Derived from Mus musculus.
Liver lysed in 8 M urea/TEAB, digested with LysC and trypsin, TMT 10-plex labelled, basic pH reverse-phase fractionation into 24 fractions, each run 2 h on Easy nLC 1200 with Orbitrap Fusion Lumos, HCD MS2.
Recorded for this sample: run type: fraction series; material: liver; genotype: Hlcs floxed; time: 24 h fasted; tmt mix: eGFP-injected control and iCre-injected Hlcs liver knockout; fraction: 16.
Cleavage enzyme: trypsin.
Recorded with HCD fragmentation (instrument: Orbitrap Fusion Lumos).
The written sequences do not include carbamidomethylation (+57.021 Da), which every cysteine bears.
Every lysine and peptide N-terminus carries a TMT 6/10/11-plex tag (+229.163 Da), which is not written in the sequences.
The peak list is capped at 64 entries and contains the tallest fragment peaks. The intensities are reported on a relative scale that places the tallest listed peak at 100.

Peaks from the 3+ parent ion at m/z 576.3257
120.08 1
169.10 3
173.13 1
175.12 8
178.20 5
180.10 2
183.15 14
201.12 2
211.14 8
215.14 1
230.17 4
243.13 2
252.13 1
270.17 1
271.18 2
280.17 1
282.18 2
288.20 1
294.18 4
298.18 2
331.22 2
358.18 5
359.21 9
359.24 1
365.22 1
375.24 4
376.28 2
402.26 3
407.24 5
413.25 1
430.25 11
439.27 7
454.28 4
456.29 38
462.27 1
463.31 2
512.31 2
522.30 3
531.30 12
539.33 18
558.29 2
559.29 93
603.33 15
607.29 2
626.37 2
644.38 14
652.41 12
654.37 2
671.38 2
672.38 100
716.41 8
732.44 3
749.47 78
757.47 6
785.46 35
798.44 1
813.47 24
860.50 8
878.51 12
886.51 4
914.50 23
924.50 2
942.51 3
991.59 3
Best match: EAELLEPLM(+15.99)PAIR (confidence 99%)
Theoretical neutral mass: 1725.9538 Da
Explained intensity: 92%
Backbone bonds with an ion: 12 of 12
Protein match: Coatomer subunit beta (Copb1, Q9JIF7)
Observed mass: 1725.955 Da
Peak identities: 672.38 is b4, 559.29 is b3, 749.47 is y7-64, 456.29 is y4, 785.46 is b5, 813.47 is y7, 914.50 is b6, 539.33 is y5-64, 603.33 is y5, 183.15 is int PL-28, 644.38 is a4, 531.30 is a3, 652.41 is y6-64, 878.51 is y8-64, 430.25 is b2, 359.21 is b1, 211.14 is int PL, 175.12 is y1, 716.41 is y6, 439.27 is y4-17, 757.47 is a5, 358.18 is int PLM(+15.99), 407.24 is y7^2, 230.17 is tag ion, 886.51 is a6, 375.24 is y7-64^2, 942.51 is y8, 402.26 is a2, 991.59 is y9-64, 169.10 is int PA, 331.22 is a1, 243.13 is int EL, 271.18 is y2-17, 924.50 is y8-18, 282.18 is int PAI, 654.37 is b4-18, 359.24 is y3, 215.14 is int EL-28, 288.20 is y2